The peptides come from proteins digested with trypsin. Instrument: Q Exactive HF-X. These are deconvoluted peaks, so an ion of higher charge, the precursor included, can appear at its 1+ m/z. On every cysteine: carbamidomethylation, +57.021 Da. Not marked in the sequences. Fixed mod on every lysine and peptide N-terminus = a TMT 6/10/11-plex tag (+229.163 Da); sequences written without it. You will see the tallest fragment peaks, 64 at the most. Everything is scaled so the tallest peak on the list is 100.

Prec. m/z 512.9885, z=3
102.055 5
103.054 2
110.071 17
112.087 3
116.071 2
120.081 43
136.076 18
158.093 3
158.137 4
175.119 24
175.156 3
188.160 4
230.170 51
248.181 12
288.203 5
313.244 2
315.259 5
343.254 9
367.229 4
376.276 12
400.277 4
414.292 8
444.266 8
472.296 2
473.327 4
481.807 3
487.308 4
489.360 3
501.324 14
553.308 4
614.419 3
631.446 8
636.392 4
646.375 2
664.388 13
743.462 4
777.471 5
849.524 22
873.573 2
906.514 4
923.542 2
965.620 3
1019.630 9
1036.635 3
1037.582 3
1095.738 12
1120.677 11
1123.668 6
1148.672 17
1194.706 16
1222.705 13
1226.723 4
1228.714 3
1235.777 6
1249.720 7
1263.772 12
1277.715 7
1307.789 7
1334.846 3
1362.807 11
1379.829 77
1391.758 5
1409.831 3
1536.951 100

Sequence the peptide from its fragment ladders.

The precursor ion (m/z 512.9885, charge 3+) has a neutral mass of 1535.944 Da.

For the y series, read from the C-terminus and start from water plus a proton (19.018):
y1 175.119: +156.101 = R
y3 631.446: +456.327 = possibly K(+229.16) + V (order not shown)
y5 873.573: +242.127 = possibly E + L/I (order not shown)
y6 1036.635: +163.062 = Y
y7 1123.668: +87.033 = S
y8 1194.706: +71.038 = A
Delta mass, final y ion to intact peptide (MH+): 342.24 = L/I with the terminal +229.16

Take a proton (1.007) as the start and read the b series from the N-terminus:
b1 343.254: +342.247 = L/I with the terminal +229.16
b2 414.292: +71.038 = A
b3 501.324: +87.032 = S
b4 664.388: +163.064 = Y
b5 777.471: +113.083 = L/I
b6 906.514: +129.043 = E
b7 1263.772: +357.258 = K(+229.16)
Remainder from the last b ion to MH+ minus water: 255.17 = possibly R + V (order not shown)

Between the cleavages of b 1263.772 and y 175.119, by the precursor mass: 99.07 = V

Calculated mass 1535.944 Da; matched peptide LASYLEKVR. These steps cannot tell L from I.

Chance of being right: 99%
Assigned peaks: 102.055 = imm E | 112.087 = imm R-NH3 | 136.076 = imm Y | 158.093 = y1-NH3 | 175.119 = y1 | 230.170 = tag ion | 315.259 = a1 | 343.254 = b1 | 414.292 = b2 | 473.327 = a3 | 501.324 = b3 | 614.419 = y3-NH3 | 631.446 = y3 | 636.392 = a4 | 646.375 = b4-H2O | 664.388 = b4 | 743.462 = y4-NH3 | 777.471 = b5 | 873.573 = y5 | 906.514 = b6 | 1036.635 = y6 | 1123.668 = y7 | 1194.706 = y8 | 1235.777 = a7 | 1263.772 = b7 | 1536.951 = precursor